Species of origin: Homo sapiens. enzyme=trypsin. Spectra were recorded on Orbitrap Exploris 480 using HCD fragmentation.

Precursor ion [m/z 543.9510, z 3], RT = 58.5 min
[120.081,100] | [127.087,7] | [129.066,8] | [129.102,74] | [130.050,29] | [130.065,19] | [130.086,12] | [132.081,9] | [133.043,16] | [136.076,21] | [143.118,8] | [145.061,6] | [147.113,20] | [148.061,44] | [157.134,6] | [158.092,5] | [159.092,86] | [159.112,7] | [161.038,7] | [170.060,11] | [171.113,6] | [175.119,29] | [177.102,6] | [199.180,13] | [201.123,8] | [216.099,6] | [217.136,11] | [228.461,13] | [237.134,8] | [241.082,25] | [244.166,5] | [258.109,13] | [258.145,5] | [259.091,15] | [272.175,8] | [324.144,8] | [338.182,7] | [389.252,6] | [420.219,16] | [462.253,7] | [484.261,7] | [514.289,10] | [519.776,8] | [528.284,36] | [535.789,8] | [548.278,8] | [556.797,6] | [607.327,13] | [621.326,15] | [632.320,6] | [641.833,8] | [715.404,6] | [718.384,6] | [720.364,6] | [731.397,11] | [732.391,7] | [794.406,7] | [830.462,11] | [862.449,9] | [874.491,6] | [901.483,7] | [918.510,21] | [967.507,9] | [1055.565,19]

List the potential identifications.
KLFSQNTVHWLQE [high, 99%]

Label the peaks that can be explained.
- Imm-F, 120.08
- Imm-W, 159.09
- y1, 148.06
- b9++, 528.28
- y1-H2O, 130.05
- b8, 918.51
- b9, 1055.57
- y2-NH3, 259.09
- b10++, 621.33
- y2-H2O, 258.11
- internal HW, 324.14
- b9-NH3++, 519.78
- internal TV, 201.12
- internal VH, 237.13
- b8-NH3, 901.48
- internal TVH, 338.18
- b3, 389.25
- b6, 718.38
- internal SQ, 216.10